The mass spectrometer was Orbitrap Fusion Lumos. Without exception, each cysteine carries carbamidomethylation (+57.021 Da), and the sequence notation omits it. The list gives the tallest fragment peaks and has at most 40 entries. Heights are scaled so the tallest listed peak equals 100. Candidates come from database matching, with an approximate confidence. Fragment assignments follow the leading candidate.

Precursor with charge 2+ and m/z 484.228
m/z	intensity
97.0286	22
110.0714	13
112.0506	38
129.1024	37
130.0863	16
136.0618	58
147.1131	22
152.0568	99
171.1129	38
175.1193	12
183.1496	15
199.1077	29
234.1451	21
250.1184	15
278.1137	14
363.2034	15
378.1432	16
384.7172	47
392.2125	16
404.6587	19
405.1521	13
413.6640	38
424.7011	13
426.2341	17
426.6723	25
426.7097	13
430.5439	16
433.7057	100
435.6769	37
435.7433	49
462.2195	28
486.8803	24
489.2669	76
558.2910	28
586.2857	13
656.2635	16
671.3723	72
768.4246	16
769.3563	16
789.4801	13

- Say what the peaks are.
  y1 +K = 147.1131 | y2 +S = 234.1451 | y4 +GT = 392.2125 | y5 +P = 489.2669 | y6 +S(+79.97) = 656.2635 | y7 +I = 769.3563 | y8^2 +P = 433.7057 | b2 +TP = 199.1077 | y1-18 = 129.1024 | y1-17 = 130.0863 | y6-98 = 558.2910 | y7-98 = 671.3723 | y8-98 = 768.4246 | y8-98^2 = 384.7172 | y8-18^2 = 424.7011 | a2 = 171.1129 | int(PIS(+79.97)) = 378.1432

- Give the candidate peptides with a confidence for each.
  TPIS(+79.97)PGTSK
ID confidence: confident
Runners-up: none

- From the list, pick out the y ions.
  y1, y2, y4, y5, y6, y7 and y8.

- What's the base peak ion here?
  Assignment for m/z 433.7057: y8^2, i.e. the last 8 residues (PISPGTSK), charge 2+.

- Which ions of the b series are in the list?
  b2.

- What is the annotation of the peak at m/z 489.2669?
  What appears at m/z 489.2669 is y5, namely the last 5 residues (PGTSK), charge 1+.